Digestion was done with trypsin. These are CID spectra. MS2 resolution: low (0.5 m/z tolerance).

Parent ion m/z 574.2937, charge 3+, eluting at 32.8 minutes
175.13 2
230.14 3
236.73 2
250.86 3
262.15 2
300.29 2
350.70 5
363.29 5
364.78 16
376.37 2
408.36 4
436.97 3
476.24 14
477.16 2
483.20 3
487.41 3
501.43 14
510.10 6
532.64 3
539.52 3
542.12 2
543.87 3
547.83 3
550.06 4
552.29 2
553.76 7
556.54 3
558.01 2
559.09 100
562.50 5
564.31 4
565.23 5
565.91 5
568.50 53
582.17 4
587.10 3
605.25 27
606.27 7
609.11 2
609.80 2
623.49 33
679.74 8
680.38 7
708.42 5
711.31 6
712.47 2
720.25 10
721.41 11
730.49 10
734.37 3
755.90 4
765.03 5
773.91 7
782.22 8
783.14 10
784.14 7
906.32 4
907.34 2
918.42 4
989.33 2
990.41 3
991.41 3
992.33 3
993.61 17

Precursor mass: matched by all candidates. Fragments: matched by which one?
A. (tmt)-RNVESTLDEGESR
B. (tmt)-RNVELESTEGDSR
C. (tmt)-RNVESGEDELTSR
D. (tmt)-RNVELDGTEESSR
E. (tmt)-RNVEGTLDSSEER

(tmt)-RNVESGEDELTSR, listed as C. Matched b and y fragment ions: 10 for A, 9 for B, 19 for C, 11 for D and 7 for E.

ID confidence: high
Assignments: 175.13 y1, 262.15 y2, 363.29 y3, 476.24 y4, 605.25 y5, 720.25 y6, 906.32 y8, 993.61 y9, 364.78 b4^2, 501.43 b7^2, 559.09 b8^2, 623.49 b9^2, 730.49 b11^2, 773.91 b12^2, 483.20 b2-17, 711.31 b4-17, 721.41 b11-18^2, 568.50 p-18^3, 477.16 y4 M+1, 606.27 y5 M+1, 712.47 b4-17 M+1, 907.34 y8 M+1